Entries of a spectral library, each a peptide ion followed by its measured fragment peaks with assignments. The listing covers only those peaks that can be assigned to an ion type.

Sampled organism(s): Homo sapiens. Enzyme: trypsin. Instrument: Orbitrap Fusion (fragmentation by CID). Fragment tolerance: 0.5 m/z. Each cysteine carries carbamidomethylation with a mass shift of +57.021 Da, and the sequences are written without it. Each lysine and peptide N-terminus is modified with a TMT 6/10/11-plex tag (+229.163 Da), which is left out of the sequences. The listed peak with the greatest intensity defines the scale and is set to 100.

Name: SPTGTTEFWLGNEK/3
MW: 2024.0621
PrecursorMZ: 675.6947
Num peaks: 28
317.22 4 b1
376.24 24 y1
377.17 6 y1 isotope
414.24 4 b2
452.33 3 b7 2+
505.28 11 y2
506.28 4 y2 isotope
525.97 23 b8 2+
561.83 2 y7 2+
602.34 6 y3-NH3
603.36 3 y3-NH3 isotope
619.08 100 b9 2+
658.33 7 y4-H2O
659.30 29 y4-NH3
660.28 13 y4-NH3 isotope
666.57 10 b10-H2O 2+
760.89 4 b12 2+
772.44 7 y5-NH3
773.38 3 y5-NH3 isotope
789.44 10 y5
790.43 6 y5 isotope
825.29 8 b13 2+
903.43 7 b7
904.39 4 b7 isotope
975.58 2 y6
1050.51 21 b8
1051.47 17 b8 isotope
1236.56 5 b9
Estimated confidence: 99%

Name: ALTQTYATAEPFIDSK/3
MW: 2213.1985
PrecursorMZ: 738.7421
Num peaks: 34
376.23 22 y1
445.23 5 y2-H2O
463.37 18 y2
468.30 75 y6 2+
531.35 21 b8-H2O 2+
532.82 11 y7 2+
540.29 21 b8 2+
566.88 86 b9-H2O 2+
575.92 17 b9 2+
578.32 26 y3
618.91 5 y9 2+
631.38 29 b10-H2O 2+
640.39 53 b10 2+
691.39 12 y4
726.80 28 y11-H2O 2+
732.67 8 precursor-H2O 3+
744.42 5 b5
762.39 11 b12 2+
819.03 33 b13 2+
838.33 5 y5
867.42 6 b14-H2O 2+
876.56 6 b14 2+
907.49 11 b6
917.46 7 y6-H2O
919.79 23 b15 2+
935.49 100 y6
936.54 20 y6 isotope
978.47 18 b7
1064.53 22 y7
1065.52 5 y7 isotope
1079.49 9 b8
1150.57 11 b9
1279.61 57 b10
1280.59 16 b10 isotope
Estimated confidence: 99%